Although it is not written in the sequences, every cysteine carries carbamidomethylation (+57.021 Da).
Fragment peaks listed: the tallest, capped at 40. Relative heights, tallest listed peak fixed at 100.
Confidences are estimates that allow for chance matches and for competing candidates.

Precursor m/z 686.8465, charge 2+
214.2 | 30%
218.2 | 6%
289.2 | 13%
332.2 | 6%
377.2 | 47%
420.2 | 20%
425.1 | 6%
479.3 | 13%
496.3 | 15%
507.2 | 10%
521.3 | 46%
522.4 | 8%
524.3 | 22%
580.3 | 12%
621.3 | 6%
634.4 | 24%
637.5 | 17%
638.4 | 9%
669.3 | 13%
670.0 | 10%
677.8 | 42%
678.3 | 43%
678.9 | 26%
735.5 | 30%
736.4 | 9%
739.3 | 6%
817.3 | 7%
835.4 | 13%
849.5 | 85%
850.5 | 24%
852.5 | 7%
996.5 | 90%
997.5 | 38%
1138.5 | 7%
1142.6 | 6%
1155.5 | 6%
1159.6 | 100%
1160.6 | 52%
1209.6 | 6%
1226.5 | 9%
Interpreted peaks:
- 218.2: y2
- 289.2: y3
- 420.2: y4
- 521.3: y5
- 634.4: y6
- 735.5: y7
- 849.5: y8
- 425.1: y8²⁺
- 996.5: y9
- 1159.6: y10
- 580.3: y10²⁺
- 637.5: y11²⁺
- 214.2: b2
- 377.2: b3
- 524.3: b4
- 739.3: b6
- 852.5: b7
- 1155.5: b10
- 1226.5: b11
- 1142.6: y10-NH3
- 507.2: b4-NH3
- 621.3: b5-NH3
- 835.4: b7-NH3
- 1138.5: b10-NH3
- 1209.6: b11-NH3
- 496.3: a4
- 677.8: prec-H2O²⁺
- 522.4: y5+i
- 736.4: y7+i
- 850.5: y8+i
- 997.5: y9+i
- 1160.6: y10+i
Proposed peptide: VNYFNTLTMAAK
Posterior probability: 99%
Elemental formula: C62H97N15O18S
Calculated monoisotopic mass: 1371.6857 Da
Explained intensity: 86%
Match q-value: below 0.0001
Observed mass: 1371.678 Da

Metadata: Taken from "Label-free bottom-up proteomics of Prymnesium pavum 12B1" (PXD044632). The sample was sourced from Prymnesium parvum. The sample: strain: 12B1; material: lyophilized cell pellet; extract: tryptic peptides (urea/SDS lysate). The proteins had been digested by trypsin. Mass spectrometer Orbitrap Fusion, fragmentation CID. Fragment masses are of low resolution, good to about 0.5 m/z.